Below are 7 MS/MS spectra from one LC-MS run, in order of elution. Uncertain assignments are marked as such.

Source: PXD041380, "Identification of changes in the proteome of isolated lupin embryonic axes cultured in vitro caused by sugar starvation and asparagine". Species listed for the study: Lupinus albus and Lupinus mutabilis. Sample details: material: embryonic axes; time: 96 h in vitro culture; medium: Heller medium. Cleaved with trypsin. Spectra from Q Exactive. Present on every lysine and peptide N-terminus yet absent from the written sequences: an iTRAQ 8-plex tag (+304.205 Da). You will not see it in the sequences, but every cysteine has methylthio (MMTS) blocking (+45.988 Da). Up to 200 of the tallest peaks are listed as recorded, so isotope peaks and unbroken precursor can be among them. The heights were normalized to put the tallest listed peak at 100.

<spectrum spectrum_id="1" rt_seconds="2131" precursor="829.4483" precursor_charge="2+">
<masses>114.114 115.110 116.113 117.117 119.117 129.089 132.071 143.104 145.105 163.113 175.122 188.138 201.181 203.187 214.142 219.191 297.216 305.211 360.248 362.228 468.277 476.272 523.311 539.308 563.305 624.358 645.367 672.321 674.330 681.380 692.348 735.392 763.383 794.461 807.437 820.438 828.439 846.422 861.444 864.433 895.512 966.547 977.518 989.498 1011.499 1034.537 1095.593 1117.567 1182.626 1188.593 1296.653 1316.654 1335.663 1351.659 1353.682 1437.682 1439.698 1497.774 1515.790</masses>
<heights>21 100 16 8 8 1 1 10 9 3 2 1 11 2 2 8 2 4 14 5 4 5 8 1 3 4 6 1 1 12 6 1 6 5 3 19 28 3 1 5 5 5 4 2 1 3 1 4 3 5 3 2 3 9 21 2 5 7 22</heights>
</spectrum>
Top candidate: YAQQTDAGQLTR selected as M+2, 0.70; or something else, 0.30
Peak labels: tag reporter 114.11, tag reporter 115.11, tag reporter 116.11, tag reporter 117.12, tag reporter 119.12, y1 175.12, tag ion 305.21, b1 468.28, b2 539.31, y6 645.37, prec^2+ 828.44, y8 861.44, y9 989.50, b6 1011.50, y10 1117.57, y11 1188.59

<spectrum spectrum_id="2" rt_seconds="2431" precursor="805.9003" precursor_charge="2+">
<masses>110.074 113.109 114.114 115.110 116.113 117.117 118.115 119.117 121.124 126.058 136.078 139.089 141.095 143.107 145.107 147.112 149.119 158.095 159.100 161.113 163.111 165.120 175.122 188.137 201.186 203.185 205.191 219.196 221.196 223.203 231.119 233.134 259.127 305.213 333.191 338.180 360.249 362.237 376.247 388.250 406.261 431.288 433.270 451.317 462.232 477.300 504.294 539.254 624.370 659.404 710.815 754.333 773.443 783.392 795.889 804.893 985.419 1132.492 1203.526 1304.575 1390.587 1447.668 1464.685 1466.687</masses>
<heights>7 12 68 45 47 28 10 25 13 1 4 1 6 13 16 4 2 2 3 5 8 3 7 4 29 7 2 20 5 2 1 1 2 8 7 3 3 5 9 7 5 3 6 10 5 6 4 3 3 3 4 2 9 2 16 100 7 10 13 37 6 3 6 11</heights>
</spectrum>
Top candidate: TAFGSSYEEGTR selected as M+2, 0.99
Explained intensity: 60%; Order not fixed by the main ion series: G4-S6, Y7-E8, G10-T11
Peak labels: tag reporter 113.11, tag reporter 114.11, tag reporter 115.11, tag reporter 116.11, tag reporter 117.12, tag reporter 118.12, tag reporter 119.12, imm Y 136.08, y1-NH3 158.10, y1 175.12, tag ion 305.21, y3 333.19, b1 406.26, y4 462.23, b2 477.30, b3 624.37, y6 754.33, prec-H2O^2+ 795.89, prec^2+ 804.89, y9 985.42, y10 1132.49, y11 1203.53

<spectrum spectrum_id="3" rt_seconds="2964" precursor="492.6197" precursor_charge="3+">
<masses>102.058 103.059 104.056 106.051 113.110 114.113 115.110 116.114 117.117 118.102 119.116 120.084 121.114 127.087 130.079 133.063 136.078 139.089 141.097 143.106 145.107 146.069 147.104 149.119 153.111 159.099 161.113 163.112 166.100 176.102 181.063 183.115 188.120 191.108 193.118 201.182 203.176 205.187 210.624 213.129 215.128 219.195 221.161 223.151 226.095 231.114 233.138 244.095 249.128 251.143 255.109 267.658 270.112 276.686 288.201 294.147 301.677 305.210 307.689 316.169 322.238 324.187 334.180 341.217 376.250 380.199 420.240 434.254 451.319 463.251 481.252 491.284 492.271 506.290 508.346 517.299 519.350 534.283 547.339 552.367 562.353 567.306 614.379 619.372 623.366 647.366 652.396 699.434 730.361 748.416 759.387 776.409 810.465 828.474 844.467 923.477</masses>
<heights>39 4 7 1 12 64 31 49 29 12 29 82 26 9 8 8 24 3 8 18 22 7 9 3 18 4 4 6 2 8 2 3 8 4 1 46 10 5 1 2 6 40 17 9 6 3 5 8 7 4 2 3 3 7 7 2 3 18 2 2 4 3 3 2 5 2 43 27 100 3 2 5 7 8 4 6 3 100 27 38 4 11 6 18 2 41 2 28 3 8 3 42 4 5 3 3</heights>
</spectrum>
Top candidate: DNLEFTK selected as M+1, 0.99
Explained intensity: 53%; Order not fixed by the main ion series: none
Peak labels: tag reporter 113.11, tag reporter 114.11, tag reporter 115.11, tag reporter 116.11, tag reporter 117.12, tag reporter 118.10, tag reporter 119.12, tag reporter 121.11, y2^2+ 276.69, tag ion 305.21, y3-H2O^2+ 341.22, b1 420.24, y1 451.32, a2 506.29, b2 534.28, y2 552.37, a3 619.37, b3 647.37, y3 699.43, a4 748.42, b4-NH3 759.39, b4 776.41, y4-H2O 810.47, y4 828.47, b5 923.48

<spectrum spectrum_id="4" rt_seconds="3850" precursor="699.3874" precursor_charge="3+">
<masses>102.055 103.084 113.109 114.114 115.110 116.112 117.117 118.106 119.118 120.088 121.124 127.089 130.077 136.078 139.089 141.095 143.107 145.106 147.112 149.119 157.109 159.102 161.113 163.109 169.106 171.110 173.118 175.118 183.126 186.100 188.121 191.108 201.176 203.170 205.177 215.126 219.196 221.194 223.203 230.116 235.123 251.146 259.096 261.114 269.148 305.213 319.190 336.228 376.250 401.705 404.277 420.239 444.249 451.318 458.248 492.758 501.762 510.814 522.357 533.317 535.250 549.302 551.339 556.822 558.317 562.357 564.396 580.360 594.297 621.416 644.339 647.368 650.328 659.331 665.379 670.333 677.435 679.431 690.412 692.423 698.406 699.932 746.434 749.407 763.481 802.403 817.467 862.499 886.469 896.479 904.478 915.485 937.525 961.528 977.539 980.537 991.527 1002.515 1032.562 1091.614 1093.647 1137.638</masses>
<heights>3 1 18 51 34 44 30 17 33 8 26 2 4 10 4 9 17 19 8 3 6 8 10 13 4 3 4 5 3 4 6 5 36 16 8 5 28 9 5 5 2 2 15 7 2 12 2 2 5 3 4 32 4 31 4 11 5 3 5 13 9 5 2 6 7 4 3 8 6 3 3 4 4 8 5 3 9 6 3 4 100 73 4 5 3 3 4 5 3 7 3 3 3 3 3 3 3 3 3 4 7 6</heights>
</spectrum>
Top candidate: HESSGISLSDVVEK selected as M+1, 0.99
Explained intensity: 34%; Order not fixed by the main ion series: H1-G5, L8-D10
Peak labels: imm E 102.06, tag reporter 113.11, tag reporter 114.11, tag reporter 115.11, tag reporter 116.11, tag reporter 117.12, tag reporter 118.11, tag reporter 119.12, tag ion 305.21, b5^2+ 401.71, y1 451.32, b6^2+ 458.25, b7-H2O^2+ 492.76, b7^2+ 501.76, b8-H2O^2+ 549.30, y2-H2O 562.36, y2 580.36, b10-H2O^2+ 650.33, b10^2+ 659.33, y3 679.43, b12-H2O^2+ 749.41, b5 802.40, b6 915.49, b7 1002.52, y7 1093.65

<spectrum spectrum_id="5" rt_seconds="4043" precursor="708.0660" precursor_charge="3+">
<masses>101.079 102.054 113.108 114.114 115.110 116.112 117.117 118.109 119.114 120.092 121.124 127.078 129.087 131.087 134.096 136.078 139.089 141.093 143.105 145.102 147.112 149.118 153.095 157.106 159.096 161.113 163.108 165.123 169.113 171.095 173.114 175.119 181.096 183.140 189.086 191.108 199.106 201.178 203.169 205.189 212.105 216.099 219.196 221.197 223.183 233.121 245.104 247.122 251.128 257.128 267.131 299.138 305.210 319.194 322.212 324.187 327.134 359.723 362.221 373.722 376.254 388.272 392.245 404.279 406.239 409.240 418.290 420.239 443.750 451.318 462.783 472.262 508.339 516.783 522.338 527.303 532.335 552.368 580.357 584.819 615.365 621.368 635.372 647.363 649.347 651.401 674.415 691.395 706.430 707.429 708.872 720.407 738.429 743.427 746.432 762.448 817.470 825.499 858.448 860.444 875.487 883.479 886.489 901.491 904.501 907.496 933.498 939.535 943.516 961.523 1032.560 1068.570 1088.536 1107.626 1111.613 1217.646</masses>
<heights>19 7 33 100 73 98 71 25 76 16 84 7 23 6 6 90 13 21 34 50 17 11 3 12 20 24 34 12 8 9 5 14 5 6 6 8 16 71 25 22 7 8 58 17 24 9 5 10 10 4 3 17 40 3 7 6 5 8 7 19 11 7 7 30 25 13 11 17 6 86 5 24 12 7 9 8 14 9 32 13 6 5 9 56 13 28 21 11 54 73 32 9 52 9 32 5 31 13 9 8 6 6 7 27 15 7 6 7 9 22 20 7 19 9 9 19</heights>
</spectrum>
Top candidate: GAAGIHIEDQSSVTK selected as M+1, 0.75; or something else, 0.25
Peak labels: imm E 102.05, tag reporter 113.11, tag reporter 114.11, tag reporter 115.11, tag reporter 116.11, tag reporter 117.12, tag reporter 118.11, tag reporter 119.11, b6^2+ 406.24, y1 451.32, b7^2+ 462.78, b8^2+ 527.30, y2 552.37, b9^2+ 584.82, b5 674.42, y5 825.50

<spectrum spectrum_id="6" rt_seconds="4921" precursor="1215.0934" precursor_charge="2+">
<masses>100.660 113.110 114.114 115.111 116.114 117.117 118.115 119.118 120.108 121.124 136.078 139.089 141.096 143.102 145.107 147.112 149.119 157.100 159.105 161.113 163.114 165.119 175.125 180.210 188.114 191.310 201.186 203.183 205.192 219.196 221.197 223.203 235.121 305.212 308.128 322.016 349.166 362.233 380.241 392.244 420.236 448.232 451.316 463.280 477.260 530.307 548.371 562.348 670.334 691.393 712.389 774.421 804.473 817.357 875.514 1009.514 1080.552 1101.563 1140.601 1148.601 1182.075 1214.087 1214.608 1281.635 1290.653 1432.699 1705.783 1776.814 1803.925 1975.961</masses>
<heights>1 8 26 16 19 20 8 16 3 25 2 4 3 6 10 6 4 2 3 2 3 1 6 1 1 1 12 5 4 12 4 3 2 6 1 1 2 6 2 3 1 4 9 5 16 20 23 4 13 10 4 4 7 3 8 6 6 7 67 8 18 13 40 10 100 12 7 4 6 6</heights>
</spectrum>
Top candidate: SYDM(+15.99)PCTVESASLEPK selected as M+2, 0.65; or something else, 0.35
Peak labels: tag reporter 113.11, tag reporter 114.11, tag reporter 115.11, tag reporter 116.11, tag reporter 117.12, tag reporter 118.12, tag reporter 119.12, tag reporter 120.11, imm Y 136.08, tag ion 305.21, b1 392.24, y1 451.32, y2 548.37, b3 670.33, prec^2+ 1214.09

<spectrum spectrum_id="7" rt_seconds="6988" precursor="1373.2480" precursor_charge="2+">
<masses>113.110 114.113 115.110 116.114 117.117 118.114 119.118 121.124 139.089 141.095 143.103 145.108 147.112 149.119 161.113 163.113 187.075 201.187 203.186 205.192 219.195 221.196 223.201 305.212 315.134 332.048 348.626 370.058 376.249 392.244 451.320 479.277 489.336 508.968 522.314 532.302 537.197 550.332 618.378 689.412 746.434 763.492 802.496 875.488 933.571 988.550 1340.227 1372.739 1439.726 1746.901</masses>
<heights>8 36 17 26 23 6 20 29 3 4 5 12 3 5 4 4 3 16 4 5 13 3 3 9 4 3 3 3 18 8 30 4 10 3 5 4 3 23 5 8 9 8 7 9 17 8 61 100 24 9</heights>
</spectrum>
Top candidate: SSAPVELTEAETEYAVNVVK selected as M+1, 0.90
Explained intensity: 51%; Order not fixed by the main ion series: A3-V5, T8-V16, N17-V19
Peak labels: tag reporter 113.11, tag reporter 114.11, tag reporter 115.11, tag reporter 116.11, tag reporter 117.12, tag reporter 118.11, tag reporter 119.12, tag ion 305.21, b1 392.24, y1 451.32, b2 479.28, a3 522.31, b3-H2O 532.30, b5 746.43, y4 763.49, b6 875.49, b7 988.55, prec^2+ 1372.74